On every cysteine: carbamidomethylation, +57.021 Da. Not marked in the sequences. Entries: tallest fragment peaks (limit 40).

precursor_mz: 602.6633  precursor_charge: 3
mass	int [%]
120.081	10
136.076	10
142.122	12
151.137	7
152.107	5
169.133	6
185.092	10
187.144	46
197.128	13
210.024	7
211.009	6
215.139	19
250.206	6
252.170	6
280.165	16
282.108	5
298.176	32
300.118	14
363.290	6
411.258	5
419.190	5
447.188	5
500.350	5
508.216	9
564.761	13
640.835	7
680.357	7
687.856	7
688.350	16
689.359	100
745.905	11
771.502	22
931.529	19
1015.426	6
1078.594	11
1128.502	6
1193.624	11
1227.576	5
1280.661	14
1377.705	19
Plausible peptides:
1. LTTLPSDFCGLTHLVK(+4) [0.99]
Precursor error: -0.8 ppm
Share of listed intensity explained: 75%
Bonds covered: 12 of 15
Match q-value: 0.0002
Source protein: Leucine-rich repeat-containing protein 59 (LRRC59, Q96AG4)
Residues: 51-66
Observed mass: 1804.968 Da
Peaks accounted for: imm F (120.081), y1 (151.137), int. PS (185.092), a2 (187.144), b2-H2O (197.128), b2 (215.139), y2 (250.206), int. PSD-H2O (282.108), b3-H2O (298.176), int. PSD (300.118), y3 (363.290), b4-H2O (411.258), int. PSDF (447.188), y4 (500.350), y11(2+) (640.835), y12-H2O(2+) (680.357), y12(2+) (689.359), y13(2+) (745.905), y7 (771.502), y8 (931.529), y9 (1078.594), y10 (1193.624), y11 (1280.661), y12 (1377.705)

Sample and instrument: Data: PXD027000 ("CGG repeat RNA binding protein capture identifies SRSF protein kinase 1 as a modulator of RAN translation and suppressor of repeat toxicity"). Sample origin: Homo sapiens. Conditions of this sample: strain: HEK293T; material: cells; extract: FLAG pull-down of PP7-tagged RNA. The protease used was trypsin. Spectra were acquired by HCD fragmentation; the instrument was Orbitrap Fusion.